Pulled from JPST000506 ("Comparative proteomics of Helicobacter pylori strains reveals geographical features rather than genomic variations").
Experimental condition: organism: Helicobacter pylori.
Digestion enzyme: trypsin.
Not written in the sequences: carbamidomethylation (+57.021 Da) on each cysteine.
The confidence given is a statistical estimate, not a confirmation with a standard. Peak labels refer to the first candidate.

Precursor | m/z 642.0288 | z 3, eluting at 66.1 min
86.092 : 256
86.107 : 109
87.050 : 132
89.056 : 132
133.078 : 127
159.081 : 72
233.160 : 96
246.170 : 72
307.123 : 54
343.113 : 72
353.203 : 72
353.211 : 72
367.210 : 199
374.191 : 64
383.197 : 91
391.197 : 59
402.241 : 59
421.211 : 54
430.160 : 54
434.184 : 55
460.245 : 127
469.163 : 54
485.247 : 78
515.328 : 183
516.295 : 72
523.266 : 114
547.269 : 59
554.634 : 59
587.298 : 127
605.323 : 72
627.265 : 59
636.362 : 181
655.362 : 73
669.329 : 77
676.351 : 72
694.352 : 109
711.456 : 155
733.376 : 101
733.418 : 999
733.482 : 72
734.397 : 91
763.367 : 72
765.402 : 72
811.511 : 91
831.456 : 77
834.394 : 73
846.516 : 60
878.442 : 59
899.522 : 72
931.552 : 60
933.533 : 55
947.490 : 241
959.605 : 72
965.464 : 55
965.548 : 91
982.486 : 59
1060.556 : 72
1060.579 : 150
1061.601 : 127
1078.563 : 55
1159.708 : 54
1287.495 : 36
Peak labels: 733.418 -> y7, 947.490 -> b9-H2O, 367.210 -> y7++, 636.362 -> y6, 1060.579 -> b10-H2O, 694.352 -> b6, 233.160 -> a2, 676.351 -> b6-H2O, 765.402 -> b7, 959.605 -> y9, 846.516 -> y8, 391.197 -> int LGGY, 1159.708 -> y11
Candidate peptides:
  LFGTQFALSLIPLGGYVK [fairly confident, 90%]
PTMs: none; Molecular formula: C94H146N20O23; Calculated mass: 1923.0870 Da; Neutral mass: 1923.065 Da